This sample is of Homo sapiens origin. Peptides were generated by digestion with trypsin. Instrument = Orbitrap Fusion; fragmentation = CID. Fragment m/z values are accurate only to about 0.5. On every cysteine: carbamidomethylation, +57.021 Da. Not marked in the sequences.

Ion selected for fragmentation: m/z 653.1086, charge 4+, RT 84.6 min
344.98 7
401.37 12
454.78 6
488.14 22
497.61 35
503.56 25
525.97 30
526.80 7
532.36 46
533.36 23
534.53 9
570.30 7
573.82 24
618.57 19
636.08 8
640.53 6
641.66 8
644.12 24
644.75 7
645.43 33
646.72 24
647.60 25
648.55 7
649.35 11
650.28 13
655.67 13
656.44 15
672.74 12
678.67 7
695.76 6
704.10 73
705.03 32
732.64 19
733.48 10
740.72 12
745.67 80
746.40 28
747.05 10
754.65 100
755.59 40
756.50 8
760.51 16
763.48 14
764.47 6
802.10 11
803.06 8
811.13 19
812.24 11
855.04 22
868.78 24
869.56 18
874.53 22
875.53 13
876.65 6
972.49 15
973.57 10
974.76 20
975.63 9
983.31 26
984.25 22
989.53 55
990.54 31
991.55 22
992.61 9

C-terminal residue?
Arginine (R).

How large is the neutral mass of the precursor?
2608.405 Da, the result of (m/z minus 1.00728) times 4.

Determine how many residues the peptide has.
The peptide is 21 residues long.

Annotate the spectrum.
ion	m/z
y5	649.35
y11++	704.10
y12++	754.65
y6	763.48
y6 13C	764.47
b13++	811.13
y14++	868.78
b7	874.53
b7 13C	875.53
y8	989.53
y8 13C	990.54

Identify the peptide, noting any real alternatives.
  EYLRVNVVKTCEEILNYVLVR: 99%